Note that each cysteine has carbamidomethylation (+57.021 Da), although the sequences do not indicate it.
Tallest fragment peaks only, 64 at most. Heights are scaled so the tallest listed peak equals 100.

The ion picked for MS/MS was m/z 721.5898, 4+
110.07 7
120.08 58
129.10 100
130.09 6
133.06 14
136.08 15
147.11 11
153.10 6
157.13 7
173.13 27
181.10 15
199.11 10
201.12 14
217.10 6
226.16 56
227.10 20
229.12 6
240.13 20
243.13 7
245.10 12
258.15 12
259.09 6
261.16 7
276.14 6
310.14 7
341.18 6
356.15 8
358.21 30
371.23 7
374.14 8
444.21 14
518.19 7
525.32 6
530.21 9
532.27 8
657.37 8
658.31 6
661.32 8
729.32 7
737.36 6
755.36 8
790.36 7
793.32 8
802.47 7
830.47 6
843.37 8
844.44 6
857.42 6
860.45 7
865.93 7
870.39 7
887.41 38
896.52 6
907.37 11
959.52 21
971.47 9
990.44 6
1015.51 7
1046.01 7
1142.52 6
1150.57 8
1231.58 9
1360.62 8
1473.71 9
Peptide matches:
- M(+15.99)PEGSFQNFVEKIESEKPEESSPKN | 99%
Elemental formula: C124H191N31O46S
Share of listed intensity explained: 45%
Peak labels:
120.08: imm F
133.06: y1
181.10: b2-CH4SO
217.10: a2
245.10: b2
261.16: y2
310.14: b3-CH4SO
341.18: y3-NH3
356.15: int. PEE
358.21: y3
371.23: int. EKI
374.14: b3
444.21: y8++
518.19: b5
530.21: int. PEESS
532.27: y5
661.32: y6
729.32: b7-CH4SO
737.36: y13++
790.36: y7
793.32: b7
843.37: b8-CH4SO
857.42: y15-NH3++
865.93: y15++
887.41: y8
907.37: b8
990.44: b9-CH4SO
1015.51: y9
1046.01: y18++
1231.58: y11
1360.62: y12
1473.71: y13

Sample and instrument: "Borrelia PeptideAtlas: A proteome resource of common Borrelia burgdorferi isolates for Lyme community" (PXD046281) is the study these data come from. Origin (species): Borreliella burgdorferi. Sample conditions: run type: fraction series; strain: B31-5A4; extract: total proteome, high pH reversed-phase fractionation; fraction: fraction 11.